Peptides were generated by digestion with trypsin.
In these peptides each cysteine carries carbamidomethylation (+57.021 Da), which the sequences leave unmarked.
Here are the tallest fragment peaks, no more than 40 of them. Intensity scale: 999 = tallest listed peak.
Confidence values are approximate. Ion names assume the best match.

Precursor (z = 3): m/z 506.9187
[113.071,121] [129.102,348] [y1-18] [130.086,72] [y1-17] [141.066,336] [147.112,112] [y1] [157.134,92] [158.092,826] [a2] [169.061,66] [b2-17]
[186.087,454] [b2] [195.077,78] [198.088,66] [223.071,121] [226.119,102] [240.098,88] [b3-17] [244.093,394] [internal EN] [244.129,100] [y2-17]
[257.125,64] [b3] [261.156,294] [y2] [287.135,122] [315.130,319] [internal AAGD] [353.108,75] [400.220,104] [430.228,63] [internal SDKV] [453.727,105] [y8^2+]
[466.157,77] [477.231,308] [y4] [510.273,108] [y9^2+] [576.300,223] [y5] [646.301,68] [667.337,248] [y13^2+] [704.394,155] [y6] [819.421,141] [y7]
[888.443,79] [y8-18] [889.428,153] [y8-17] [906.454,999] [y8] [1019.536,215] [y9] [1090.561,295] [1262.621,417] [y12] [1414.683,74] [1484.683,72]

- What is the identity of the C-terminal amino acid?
  Residue: lysine (K).

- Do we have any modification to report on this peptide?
  Negative.

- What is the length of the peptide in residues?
  It has 15 residues.

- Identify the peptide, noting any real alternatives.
  1) NAAGDAISDKVSENK	99%

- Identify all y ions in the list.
  y1, y2, y4, y5, y6, y7, y8, y9, y12 and y13.